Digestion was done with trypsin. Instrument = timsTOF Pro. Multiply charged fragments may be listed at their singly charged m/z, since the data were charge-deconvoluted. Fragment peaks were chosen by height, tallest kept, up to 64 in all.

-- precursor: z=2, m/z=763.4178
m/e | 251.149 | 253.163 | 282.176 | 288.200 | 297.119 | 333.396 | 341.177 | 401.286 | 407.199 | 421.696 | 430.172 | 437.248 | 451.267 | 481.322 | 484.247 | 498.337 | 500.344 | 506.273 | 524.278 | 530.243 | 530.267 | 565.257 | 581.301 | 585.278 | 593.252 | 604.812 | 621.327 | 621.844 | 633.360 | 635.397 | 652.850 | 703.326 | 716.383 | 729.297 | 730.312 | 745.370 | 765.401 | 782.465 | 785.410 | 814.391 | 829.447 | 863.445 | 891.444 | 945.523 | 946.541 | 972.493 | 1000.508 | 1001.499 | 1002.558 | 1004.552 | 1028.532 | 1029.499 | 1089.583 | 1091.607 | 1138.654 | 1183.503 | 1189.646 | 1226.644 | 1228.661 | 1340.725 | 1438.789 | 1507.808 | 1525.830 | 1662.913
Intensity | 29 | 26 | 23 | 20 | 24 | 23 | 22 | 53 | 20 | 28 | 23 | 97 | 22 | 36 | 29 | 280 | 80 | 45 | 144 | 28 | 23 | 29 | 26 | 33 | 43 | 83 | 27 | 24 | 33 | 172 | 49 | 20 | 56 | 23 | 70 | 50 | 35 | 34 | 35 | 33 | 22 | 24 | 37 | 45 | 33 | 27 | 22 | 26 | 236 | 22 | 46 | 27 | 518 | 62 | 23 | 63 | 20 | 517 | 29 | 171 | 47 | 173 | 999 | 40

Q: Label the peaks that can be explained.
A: {"int. LH": 251.149, "b3-H2O": 282.176, "y2": 288.200, "y3": 401.286, "b4": 437.248, "y4": 498.337, "b5-H2O": 506.273, "b5": 524.278, "b6": 581.301, "y10-H2O++": 604.812, "y5": 635.397, "y6": 782.465, "b8": 891.444, "y7": 945.523, "y8": 1002.558, "y9": 1089.583, "y10": 1226.644, "y12": 1438.789, "p": 1525.830}

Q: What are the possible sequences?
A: {"SVLHSGYFHPLLR": "very strong"}